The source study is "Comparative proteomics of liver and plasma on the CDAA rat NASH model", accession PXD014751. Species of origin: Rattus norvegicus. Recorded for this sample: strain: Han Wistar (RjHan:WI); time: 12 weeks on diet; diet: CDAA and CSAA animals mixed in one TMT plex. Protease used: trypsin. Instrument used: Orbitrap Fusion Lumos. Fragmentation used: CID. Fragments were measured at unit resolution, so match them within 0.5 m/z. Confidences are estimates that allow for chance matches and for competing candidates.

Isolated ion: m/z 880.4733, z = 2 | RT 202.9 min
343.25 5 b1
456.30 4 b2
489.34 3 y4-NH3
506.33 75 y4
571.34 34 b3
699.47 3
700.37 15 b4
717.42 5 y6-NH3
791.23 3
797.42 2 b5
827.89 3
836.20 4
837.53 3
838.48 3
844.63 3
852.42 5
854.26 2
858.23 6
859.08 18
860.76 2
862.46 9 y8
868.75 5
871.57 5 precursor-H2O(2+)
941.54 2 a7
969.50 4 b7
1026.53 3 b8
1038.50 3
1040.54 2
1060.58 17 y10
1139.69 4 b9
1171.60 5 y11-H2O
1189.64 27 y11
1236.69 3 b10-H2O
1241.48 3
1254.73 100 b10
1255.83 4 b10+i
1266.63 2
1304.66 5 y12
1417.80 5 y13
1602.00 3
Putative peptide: (+229.16)-LLDEPTAGLDPFSR, probability 99%
Mods: a TMT 6/10/11-plex tag on the N-terminus; Elemental formula: C76[13C]4H127N18[15N]O25; Mass error: -2.0 ppm; Cleavages seen: 10 of 13; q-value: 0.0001; Observed mass: 1758.932 Da; Cleavage: one end was not made by the enzyme